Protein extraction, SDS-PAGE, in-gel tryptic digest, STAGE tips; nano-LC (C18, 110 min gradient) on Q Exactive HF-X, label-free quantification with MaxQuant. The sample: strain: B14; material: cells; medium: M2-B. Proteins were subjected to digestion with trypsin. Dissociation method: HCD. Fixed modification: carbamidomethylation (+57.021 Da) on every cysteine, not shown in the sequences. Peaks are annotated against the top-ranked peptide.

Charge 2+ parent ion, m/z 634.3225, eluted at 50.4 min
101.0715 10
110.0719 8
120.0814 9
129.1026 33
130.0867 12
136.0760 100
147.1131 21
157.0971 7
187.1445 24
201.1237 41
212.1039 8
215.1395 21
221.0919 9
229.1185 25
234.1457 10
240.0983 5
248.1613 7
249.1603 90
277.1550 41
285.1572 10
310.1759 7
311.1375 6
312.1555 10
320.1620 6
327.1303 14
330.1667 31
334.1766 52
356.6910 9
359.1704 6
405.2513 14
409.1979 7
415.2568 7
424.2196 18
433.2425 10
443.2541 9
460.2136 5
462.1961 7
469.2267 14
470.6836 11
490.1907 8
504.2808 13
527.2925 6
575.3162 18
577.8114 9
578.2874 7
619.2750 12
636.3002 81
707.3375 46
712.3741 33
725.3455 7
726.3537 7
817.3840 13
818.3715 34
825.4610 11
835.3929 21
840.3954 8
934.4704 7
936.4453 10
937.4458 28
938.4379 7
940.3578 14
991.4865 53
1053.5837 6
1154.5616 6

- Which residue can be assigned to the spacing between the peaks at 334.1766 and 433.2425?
  The separation is 99.0659, consistent with valine (V) at residue mass 99.0684.

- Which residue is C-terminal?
  Lysine [K].

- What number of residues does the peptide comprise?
  Residue count: 11.

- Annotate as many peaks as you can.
  136.0760 [imm(Y)] | 249.1603 [a2] | 636.3002 [y5] | 991.4865 [y9] | 334.1766 [b3] | 707.3375 [y6] | 277.1550 [b2] | 818.3715 [y7-NH3] | 129.1026 [y1-H2O] | 712.3741 [b7-NH3] | 147.1131 [y1] | 835.3929 [y7] | 424.2196 [y3] | 327.1303 [internal PDN] | 405.2513 [a4] | 817.3840 [y7-H2O] | 130.0867 [y1-NH3] | 619.2750 [y5-NH3] | 285.1572 [internal GVQ] | 101.0715 [imm(Q)] | 433.2425 [b4] | 221.0919 [internal YG] | 490.1907 [internal PDNY] | 934.4704 [y8] | 310.1759 [y2] | 157.0971 [internal GV] | 409.1979 [y7-H2O²⁺] | 320.1620 [internal YGV]

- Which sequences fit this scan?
  1. LYGVQAPDNYK, probability 0.90
Likely interfering peptide: LTDLLHAAGGATK [z=2] - 215.1395 [b2] | 248.1613 [y2] | 330.1667 [b3] | 443.2541 [b4] | 504.2808 [y6] | 575.3162 [y7] | 825.4610 [y9]